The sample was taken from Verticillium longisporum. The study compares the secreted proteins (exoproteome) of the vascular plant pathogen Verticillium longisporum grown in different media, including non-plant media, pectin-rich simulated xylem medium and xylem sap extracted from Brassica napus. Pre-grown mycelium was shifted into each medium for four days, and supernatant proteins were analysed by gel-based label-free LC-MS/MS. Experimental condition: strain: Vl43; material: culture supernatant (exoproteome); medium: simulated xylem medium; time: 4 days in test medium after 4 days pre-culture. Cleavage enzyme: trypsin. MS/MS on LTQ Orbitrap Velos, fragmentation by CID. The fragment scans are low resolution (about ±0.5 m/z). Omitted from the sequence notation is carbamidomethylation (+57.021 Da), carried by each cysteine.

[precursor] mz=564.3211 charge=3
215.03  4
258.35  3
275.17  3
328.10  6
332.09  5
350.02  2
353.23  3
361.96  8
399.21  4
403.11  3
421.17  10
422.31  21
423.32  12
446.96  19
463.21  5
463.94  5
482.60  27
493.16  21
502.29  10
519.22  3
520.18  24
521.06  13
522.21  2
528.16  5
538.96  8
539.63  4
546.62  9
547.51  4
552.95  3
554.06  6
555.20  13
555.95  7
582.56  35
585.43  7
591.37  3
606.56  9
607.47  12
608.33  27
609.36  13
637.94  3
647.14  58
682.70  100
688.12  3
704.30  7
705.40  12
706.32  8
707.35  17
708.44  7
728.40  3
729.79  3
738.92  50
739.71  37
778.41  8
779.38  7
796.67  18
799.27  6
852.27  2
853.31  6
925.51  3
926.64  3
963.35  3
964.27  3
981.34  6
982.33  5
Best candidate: VDIAESLAGLHPSLLR (confidence 99%)
Mods: none
Calculated monoisotopic mass: 1689.9414 Da
Precursor error: +0.1 ppm
Intensity explained: 52%
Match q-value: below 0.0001
Order not shown by the fragments: G9-L10, P12-R16
Fragment matches:
682.70  y13^2
647.14  y12^2
738.92  y14^2
582.56  y11^2
482.60  y9^2
493.16  y14^3
446.96  y8^2
796.67  y15^2
705.40  y6-NH3
361.96  y6^2
538.96  y10^2
585.43  y5
328.10  b3
799.27  b8
528.16  b5
399.21  b4
215.03  b2
728.40  b7